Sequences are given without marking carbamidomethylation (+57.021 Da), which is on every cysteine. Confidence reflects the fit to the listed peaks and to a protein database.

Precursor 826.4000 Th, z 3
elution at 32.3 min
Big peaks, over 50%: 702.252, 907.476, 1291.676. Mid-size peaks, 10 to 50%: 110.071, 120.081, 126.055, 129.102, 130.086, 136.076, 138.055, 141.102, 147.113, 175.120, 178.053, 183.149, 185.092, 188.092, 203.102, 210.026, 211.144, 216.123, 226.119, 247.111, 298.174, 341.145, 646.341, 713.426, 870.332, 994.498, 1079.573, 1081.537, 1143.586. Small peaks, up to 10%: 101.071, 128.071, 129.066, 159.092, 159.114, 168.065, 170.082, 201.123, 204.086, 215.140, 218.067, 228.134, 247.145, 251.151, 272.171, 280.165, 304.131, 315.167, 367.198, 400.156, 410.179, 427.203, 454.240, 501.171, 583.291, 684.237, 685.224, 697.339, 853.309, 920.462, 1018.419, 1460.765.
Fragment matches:
y1	175.120
y3	427.203
y5	583.291
y6	697.339
y8	907.476
y8++	454.240
y9	994.498
y10	1081.537
y12	1291.676
y12++	646.341
b2	203.102
y3-NH3	410.179
b2-H2O	185.092
b3-H2O	298.174
internal PQD	341.145
internal PQDCSN	702.252
Imm-Q	101.071
Imm-H	110.071
Proposed peptide: TTLPQDCSNPAPLSSPLNGVHDR picked at isotope +1
Conf.: moderate, 65%
Lower-ranked matches: TTLPQDCSN[Deamidated]PAPLSSPLNGVHDR - very weak, 15%; TTLPQ[Deamidated]DCSNPAPLSSPLNGVHDR - very weak, 10%
Organism: Homo sapiens
Observed mass: 2476.178 Da (M+1 peak)

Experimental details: Sample: Homo sapiens. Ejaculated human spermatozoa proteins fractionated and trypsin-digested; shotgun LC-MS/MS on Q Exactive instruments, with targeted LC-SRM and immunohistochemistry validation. Recorded for this sample: material: ejaculated spermatozoa. The protease used was trypsin. Fragmentation: HCD.